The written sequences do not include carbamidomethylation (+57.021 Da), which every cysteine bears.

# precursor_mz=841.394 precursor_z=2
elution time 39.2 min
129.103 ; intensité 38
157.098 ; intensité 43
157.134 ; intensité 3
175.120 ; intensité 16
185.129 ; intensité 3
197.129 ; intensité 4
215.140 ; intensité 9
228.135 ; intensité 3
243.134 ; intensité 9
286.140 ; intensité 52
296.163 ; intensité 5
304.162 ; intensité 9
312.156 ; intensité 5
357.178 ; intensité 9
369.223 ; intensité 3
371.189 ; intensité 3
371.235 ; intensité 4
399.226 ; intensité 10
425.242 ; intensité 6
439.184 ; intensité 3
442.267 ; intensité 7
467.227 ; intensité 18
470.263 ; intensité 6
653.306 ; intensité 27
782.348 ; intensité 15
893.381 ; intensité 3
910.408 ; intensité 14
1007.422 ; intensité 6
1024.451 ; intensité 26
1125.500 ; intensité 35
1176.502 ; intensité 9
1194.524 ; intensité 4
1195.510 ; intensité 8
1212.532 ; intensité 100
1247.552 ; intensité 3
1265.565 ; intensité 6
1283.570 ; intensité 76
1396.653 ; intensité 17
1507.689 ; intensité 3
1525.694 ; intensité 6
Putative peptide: GVELASTNQEWYER [0.99]
PTMs: none; Molecular formula: C73H108N20O26; Matched intensity: 90%; Bonds covered: 12 of 13; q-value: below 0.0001; Measured neutral mass: 1680.773 Da; Order not fixed by the main ion series: G1-V2
Assigned peaks: 1212.53 y9+; 1283.57 y10+; 286.14 b3+; 157.10 b2+; 129.10 a2+; 1125.50 y8+; 653.31 y4+; 1024.45 y7+; 467.23 y3+; 1396.65 y11+; 175.12 y1+; 782.35 y5+; 910.41 y6+; 399.23 b4+; 304.16 y2+; 215.14 EL-CO internal; 243.13 EL internal; 1195.51 y9-NH3+; 442.27 a5+; 1525.69 y12+; 1265.57 y10-H2O+; 1007.42 y7-NH3+; 470.26 b5+; 1194.52 y9-H2O+; 893.38 y6-NH3+; 185.13 LA internal; 157.13 LA-CO internal

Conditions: Sample source (organism): Fusarium graminearum. Experimental condition: extract: stress granule-enriched fraction. The proteins underwent trypsin digestion. MS instrument: Q Exactive.